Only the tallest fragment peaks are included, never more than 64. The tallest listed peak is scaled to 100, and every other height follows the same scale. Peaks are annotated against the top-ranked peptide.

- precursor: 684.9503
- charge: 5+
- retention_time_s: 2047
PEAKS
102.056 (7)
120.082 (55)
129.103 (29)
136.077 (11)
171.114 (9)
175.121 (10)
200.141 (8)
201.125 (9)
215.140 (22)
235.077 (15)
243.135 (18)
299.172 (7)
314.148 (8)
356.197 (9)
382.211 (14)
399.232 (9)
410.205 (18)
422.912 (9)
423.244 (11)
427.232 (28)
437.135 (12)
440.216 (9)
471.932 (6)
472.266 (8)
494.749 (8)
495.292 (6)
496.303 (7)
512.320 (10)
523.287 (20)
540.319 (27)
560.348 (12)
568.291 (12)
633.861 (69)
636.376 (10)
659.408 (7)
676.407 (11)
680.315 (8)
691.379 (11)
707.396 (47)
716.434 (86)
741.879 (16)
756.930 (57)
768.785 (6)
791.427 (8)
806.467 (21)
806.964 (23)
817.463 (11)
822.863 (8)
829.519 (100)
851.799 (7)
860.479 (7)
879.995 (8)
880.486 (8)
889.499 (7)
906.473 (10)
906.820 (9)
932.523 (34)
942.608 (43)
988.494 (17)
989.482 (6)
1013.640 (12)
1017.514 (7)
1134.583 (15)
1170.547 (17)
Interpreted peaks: 175.121 -> y1, 633.861 -> y11^2, 422.912 -> y11^3, 707.396 -> y12^2, 471.932 -> y12^3, 756.930 -> y13^2, 806.467 -> y14^2, 879.995 -> y15^2, 691.379 -> y18^3, 851.799 -> y22^3, 243.135 -> b2, 399.232 -> y4-NH3, 822.863 -> b14-H2O^2, 215.140 -> a2, 299.172 -> internal GAVA, 102.056 -> Imm-E, 120.082 -> Imm-F, 136.077 -> Imm-Y, 423.244 -> y11^3 isotope, 472.266 -> y12^3 isotope, 806.964 -> y14^2 isotope
Peptide call: IEESDMYLRPDPDTFVVFPWRPKEGAVAR (0.90)
Modifications: none
Formula: C156H234N40O45S
Share of listed intensity explained: 37%
Backbone bonds with an ion: 9 of 28
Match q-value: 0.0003
Protein match: Glutamine synthetase (DEACI_1897, A0A8S0VWU5)
Residues: 61-89
Species: Acididesulfobacillus acetoxydans
Observed mass: 3419.715 Da
Apparently also in the isolation window: LGANAILGVSLAAAK, 2+, precursor 684.91. Ions: 171.114 -> b2, 356.197 -> b4, 427.232 -> b5, 540.319 -> b6, 560.348 -> y6, 716.434 -> y8, 829.519 -> y9, 942.608 -> y10, 1013.640 -> y11

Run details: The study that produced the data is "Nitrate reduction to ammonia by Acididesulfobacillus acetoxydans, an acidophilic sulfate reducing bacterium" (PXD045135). The sample derives from Acididesulfobacillus acetoxydans. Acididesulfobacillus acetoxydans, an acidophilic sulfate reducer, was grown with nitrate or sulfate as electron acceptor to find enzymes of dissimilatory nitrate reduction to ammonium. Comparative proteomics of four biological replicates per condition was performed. Enzymatic digestion was performed using trypsin. Setup: Orbitrap Exploris 480, HCD.